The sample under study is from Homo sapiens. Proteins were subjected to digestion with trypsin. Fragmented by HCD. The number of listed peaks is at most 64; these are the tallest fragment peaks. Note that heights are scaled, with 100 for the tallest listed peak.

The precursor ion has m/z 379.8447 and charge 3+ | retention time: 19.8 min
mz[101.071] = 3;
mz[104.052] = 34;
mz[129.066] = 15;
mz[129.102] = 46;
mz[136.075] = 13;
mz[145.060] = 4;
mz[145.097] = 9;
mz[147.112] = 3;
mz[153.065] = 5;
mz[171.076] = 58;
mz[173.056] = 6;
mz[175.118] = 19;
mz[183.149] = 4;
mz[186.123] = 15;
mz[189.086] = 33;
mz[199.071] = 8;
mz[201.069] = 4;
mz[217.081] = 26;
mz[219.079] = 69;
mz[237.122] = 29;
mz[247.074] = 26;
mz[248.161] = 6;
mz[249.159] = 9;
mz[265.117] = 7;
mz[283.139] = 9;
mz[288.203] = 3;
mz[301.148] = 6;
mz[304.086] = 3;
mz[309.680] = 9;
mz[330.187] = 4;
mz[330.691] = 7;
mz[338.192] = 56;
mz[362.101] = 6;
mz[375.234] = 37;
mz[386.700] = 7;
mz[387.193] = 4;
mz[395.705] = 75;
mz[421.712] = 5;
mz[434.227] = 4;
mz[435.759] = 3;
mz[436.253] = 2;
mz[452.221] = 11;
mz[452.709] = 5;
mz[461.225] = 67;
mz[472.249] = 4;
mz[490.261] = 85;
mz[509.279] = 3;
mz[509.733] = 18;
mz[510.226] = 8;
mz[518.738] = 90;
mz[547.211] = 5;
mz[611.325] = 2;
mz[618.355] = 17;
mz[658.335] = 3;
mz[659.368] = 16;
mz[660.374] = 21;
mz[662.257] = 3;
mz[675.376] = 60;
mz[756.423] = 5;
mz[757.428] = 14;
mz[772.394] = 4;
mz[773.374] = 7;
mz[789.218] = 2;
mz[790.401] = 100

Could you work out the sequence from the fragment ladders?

At charge 3+, a precursor m/z of 379.8447 gives a neutral mass of 1136.512 Da.

Take water plus a proton (19.018) as the start and read the y series from the C-terminus:
y1 175.118: +156.100 = R
y2 288.203: +113.085 = L/I
y3 375.234: +87.031 = S
y4 490.261: +115.027 = D
y5 618.355: +128.094 = K
y6 675.376: +57.021 = G
y7 790.401: +115.025 = D
From: last y ion; to: whole peptide (MH+); difference: 347.12 = residues not identified by this step

Putting the steps together: <347.12>DGKDSLR. This is not a full sequence. Leu and Ile weigh the same, so both are written L.

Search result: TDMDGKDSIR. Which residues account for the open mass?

- TDM: calculated 347.115, observed 347.12
The peptide's calculated mass is 1136.513 Da.

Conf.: 99%
Peak assignments:
y1	175.118
y2	288.203
y3	375.234
y4	490.261
y5	618.355
y5^2	309.680
y6	675.376
y6^2	338.192
y7	790.401
y7^2	395.705
y8^2	461.225
y9^2	518.738
b2	217.081
y4-H2O	472.249
y4-NH3^2	237.122
y7-H2O	772.394
y7-NH3	773.374
y7-H2O^2	386.700
y7-NH3^2	387.193
y8-H2O^2	452.221
y8-NH3^2	452.709
y9-H2O^2	509.733
y9-NH3^2	510.226
b2-H2O	199.071
a2	189.086
int. DG-CO	145.060
int. DG	173.056
int. GK	186.123
int. DM-CO	219.079
int. DM	247.074
int. DGK	301.148
int. DMD	362.101
Imm-M	104.052